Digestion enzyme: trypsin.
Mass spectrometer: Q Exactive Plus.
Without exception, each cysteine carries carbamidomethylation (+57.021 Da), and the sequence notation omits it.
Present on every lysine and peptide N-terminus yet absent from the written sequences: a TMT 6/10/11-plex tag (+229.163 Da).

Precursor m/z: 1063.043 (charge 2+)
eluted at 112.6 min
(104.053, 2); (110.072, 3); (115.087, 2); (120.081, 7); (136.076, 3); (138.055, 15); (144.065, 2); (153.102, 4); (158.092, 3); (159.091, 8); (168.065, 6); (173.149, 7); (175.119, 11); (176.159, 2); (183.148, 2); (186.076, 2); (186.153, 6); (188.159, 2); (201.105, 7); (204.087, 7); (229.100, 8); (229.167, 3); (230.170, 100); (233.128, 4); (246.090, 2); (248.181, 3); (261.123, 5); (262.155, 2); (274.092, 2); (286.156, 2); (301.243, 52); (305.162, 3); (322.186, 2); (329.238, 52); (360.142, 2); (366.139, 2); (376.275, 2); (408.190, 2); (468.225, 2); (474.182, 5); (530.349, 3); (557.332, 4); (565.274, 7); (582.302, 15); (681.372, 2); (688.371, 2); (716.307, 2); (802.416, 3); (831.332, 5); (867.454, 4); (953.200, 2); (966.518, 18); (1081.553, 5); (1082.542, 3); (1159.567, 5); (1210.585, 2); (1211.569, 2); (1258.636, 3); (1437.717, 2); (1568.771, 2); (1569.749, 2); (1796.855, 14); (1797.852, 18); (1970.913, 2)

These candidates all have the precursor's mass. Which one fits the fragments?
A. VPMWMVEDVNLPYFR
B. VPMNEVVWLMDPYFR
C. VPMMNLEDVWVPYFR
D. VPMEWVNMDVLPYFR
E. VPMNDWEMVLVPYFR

Option C, VPMMNLEDVWVPYFR. b and y ions matched: 7 for A, 7 for B, 16 for C, 7 for D and 8 for E.

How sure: almost certain, 99%
Ion assignments: intact tag = 230.17; b1 = 329.24; a1 = 301.24; y14 13C = 1797.85; y7 = 966.52; y4 = 582.30; y14 = 1796.86; y1 = 175.12; immonium W = 159.09; internal PM = 229.10; immonium F = 120.08; y4-NH3 = 565.27; internal PM-CO = 201.11; internal PY = 261.12; b8 = 1159.57; internal PMMN = 474.18; y8 = 1081.55; b3 = 557.33; internal PY-CO = 233.13; y6 = 867.45; b5 = 802.42; y2-NH3 = 305.16; immonium Y = 136.08; y1-NH3 = 158.09; b9 = 1258.64; y9 = 1210.59; y11 = 1437.72; internal PMM = 360.14; internal MN = 246.09; internal PYF = 408.19; immonium M = 104.05; b4 = 688.37; internal VW = 286.16; y5 = 681.37; y2 = 322.19; internal PMMNLE = 716.31; y3-NH3 = 468.23